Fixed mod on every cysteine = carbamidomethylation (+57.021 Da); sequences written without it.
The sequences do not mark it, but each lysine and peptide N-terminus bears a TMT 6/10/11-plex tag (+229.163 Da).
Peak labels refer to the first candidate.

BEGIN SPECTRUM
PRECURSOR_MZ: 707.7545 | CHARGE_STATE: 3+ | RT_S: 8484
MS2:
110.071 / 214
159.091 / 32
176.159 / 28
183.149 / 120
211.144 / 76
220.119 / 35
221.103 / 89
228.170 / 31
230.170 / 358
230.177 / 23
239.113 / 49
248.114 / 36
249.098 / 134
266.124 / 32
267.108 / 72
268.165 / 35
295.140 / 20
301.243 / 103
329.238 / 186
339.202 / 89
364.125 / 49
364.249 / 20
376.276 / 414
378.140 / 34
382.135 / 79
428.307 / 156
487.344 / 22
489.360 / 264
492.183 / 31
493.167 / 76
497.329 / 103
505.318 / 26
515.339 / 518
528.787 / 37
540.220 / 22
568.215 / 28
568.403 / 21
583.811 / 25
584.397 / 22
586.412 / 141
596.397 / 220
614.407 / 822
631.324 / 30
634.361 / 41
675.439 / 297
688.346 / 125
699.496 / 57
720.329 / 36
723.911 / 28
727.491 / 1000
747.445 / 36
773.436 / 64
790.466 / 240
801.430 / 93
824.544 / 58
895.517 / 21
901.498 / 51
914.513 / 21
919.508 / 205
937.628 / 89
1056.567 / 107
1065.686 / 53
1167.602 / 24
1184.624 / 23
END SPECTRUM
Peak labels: 376.276 -> y(1), 489.360 -> y(2), 675.439 -> y(3), 790.466 -> y(4), 919.508 -> y(5), 1056.567 -> y(6), 528.787 -> y(6)++, 1184.624 -> y(7), 329.238 -> b(1), 428.307 -> b(2), 515.339 -> b(3), 614.407 -> b(4), 727.491 -> b(5), 824.544 -> b(6), 937.628 -> b(7), 1065.686 -> b(8), 723.911 -> b(11)++, 773.436 -> y(4)-NH3, 901.498 -> y(5)-H2O, 1167.602 -> y(7)-NH3, 583.811 -> y(7)-H2O++, 497.329 -> b(3)-H2O, 596.397 -> b(4)-H2O, 301.243 -> a(1), 487.344 -> a(3), 586.412 -> a(4), 699.496 -> a(5), 183.149 -> int. LP-CO, 211.144 -> int. LP, 239.113 -> int. HE-CO, 249.098 -> int. HE-H2O, 266.124 -> int. QH, 267.108 -> int. HE, 339.202 -> int. PIQ, 364.125 -> int. HED-H2O, 382.135 -> int. HED, 568.215 -> int. HEDW, 720.329 -> int. PIQHED, 110.071 -> immonium H, 159.091 -> immonium W, 230.170 -> intact tag
Peptide: VVSVLPIQHEDWLK
Confidence: confident
Monoisotopic mass: 2120.2400 Da
Error: +0.8 ppm
Cleavages seen: 13 of 13
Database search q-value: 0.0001
Stretches of unproven order: none

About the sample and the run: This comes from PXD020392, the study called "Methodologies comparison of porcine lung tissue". The sample is from Sus scrofa domesticus. Experimental condition: material: lung tissue; tmt mix: control and hydrogen sulfide inhalation lung samples; fraction: fraction 4. Digestion: trypsin. Which instrument and fragmentation? Orbitrap Fusion Lumos and HCD.